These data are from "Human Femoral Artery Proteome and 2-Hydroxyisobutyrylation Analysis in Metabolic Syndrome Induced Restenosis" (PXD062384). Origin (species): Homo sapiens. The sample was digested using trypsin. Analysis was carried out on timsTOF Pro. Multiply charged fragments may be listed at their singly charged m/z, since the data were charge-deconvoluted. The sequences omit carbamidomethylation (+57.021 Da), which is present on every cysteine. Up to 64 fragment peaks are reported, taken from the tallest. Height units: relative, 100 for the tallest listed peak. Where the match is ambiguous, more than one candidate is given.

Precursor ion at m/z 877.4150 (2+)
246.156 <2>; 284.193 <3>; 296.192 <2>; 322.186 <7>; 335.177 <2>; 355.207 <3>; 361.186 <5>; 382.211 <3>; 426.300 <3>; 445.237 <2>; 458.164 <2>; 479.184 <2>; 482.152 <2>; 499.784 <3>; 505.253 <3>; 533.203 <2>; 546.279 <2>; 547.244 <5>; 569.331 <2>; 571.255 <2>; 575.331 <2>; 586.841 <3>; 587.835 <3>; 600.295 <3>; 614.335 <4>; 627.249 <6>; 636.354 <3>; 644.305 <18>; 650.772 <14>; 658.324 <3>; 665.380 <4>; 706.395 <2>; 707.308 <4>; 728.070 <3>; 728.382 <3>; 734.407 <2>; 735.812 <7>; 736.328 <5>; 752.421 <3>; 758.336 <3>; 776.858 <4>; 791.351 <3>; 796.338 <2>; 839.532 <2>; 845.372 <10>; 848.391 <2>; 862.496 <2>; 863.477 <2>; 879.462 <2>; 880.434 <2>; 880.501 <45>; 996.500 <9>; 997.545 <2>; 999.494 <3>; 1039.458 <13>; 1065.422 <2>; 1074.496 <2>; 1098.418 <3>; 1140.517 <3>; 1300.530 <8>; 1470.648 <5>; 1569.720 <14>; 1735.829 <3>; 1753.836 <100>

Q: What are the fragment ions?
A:
* 246.156 = y2
* 361.186 = y3
* 547.244 = y5
* 644.305 = y6
* 758.336 = y7
* 845.372 = y8
* 1039.458 = y10
* 1140.517 = y11
* 1300.530 = y12
* 650.772 = y12^2
* 707.308 = y13^2
* 1470.648 = y14
* 735.812 = y14^2
* 1569.720 = y15
* 284.193 = b3
* 614.335 = b6
* 996.500 = b10
* 776.858 = y15-NH3^2
* 1753.836 = precursor

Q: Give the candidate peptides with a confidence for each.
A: ALVGICTGHSNPGEDAR
Estimated confidence: very high
Other candidates: none

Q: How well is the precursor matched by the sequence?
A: The theoretical m/z is 877.4179, which gives an error of -3.4 ppm.

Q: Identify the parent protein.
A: Raftlin (RFTN1, Q14699), residues 546 to 562.

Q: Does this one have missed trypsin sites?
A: No missed cleavages.

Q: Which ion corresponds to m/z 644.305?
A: m/z 644.305 represents y6, namely the last 6 residues (PGEDAR), charge 1+.